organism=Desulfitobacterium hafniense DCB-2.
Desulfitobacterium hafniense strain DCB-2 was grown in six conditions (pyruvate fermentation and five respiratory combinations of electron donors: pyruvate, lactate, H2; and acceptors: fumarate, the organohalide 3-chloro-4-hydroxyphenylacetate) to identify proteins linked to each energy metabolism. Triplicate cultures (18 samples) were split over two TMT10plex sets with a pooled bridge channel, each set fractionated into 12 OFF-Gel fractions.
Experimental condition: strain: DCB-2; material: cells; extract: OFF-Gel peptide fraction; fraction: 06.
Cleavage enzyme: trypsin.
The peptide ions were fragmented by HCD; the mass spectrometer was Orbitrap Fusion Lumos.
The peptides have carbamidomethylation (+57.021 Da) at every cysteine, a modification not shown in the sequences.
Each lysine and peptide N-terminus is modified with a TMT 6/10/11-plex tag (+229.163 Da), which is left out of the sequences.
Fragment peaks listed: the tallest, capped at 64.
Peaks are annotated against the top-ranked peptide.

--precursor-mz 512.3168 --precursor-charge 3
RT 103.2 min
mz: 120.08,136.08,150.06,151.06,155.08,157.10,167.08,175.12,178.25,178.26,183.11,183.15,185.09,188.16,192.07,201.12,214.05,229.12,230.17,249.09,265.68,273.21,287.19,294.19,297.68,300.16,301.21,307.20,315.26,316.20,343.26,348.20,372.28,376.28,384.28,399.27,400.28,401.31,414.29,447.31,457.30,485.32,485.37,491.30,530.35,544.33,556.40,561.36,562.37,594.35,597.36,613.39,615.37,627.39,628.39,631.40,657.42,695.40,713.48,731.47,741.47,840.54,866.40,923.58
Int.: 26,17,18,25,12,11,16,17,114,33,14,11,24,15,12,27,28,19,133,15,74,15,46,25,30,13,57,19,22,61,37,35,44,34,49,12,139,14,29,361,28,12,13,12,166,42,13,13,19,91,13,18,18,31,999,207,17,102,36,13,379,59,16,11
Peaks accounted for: y2 = 447.31, y3 = 594.35, y3(2+) = 297.68, y4 = 695.40, y4(2+) = 348.20, b1 = 287.19, b2 = 400.28, b4 = 628.39, b5 = 741.47, b6 = 840.54, y3-CH4SO = 530.35, y3-CH4SO(2+) = 265.68, y4-CH4SO = 631.40, y4-CH4SO(2+) = 316.20, b7-H2O = 923.58, a2 = 372.28, a3 = 485.37, a5 = 713.48, internal VT-H2O = 183.11, internal VT = 201.12, internal ID = 229.12, internal TM(ox) = 249.09, intact tag = 230.17
Proposed sequence: GIIDLVTM(ox)KA
Certainty: 0.99
Chemical formula: C63[13C]8H125N13[15N]2O19S; Backbone bonds with an ion: 7 of 9; Source protein: Elongation factor G (fusA, B8G1W3); Location: 174-183; Organism: Desulfitobacterium hafniense; Neutral mass: 1533.929 Da; Peptide ends: one end was not made by the enzyme; Order taken from the database: I3-D4, K9-A10